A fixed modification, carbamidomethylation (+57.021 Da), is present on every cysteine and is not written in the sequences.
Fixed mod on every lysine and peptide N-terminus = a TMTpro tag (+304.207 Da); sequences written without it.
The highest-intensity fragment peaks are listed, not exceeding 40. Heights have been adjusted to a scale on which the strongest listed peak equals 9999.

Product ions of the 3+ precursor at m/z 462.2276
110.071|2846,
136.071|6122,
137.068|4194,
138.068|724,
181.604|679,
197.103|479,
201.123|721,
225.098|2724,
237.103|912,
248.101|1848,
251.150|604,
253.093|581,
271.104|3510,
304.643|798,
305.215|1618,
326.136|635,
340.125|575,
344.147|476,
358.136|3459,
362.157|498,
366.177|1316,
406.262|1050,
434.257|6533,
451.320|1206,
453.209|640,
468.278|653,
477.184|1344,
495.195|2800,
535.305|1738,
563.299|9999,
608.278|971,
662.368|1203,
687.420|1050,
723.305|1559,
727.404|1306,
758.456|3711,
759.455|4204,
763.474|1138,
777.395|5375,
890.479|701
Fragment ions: imm(H) 110.07, internal HS-CO 197.10, internal HS 225.10, y4++ 248.10, internal IH 251.15, y2-H2O 253.09, y2 271.10, y5++ 304.64, intact tag 305.22, internal EVD-H2O 326.14, y3-H2O 340.13, internal EVD 344.15, y3 358.14, y6++ 362.16, internal DIH 366.18, a1 406.26, b1 434.26, internal DIHS 453.21, y4-H2O 477.18, y4 495.20, a2 535.31, b2 563.30, y5 608.28, b3 662.37, y6 723.31, b4 777.40, b5 890.48
Proposed sequence: EEVDIHSHD
Confidence: 99%
Competing matches: none
Modifications: only the fixed ones | Bonds covered: 7 of 8 | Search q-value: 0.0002 | Protein: N(4)-(beta-N-acetylglucosaminyl)-L-asparaginase (Aga, Q64191) | Measured neutral mass: 1383.661 Da | Specificity: one end was not made by the enzyme

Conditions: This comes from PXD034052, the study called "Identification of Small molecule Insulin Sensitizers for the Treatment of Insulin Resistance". Species of origin: Mus musculus. Conditions of this sample: multiplex: pooled TMTpro-16plex channels of mixed experimental conditions. Protein digestion was performed with trypsin. Recorded with HCD fragmentation (instrument: Orbitrap Eclipse).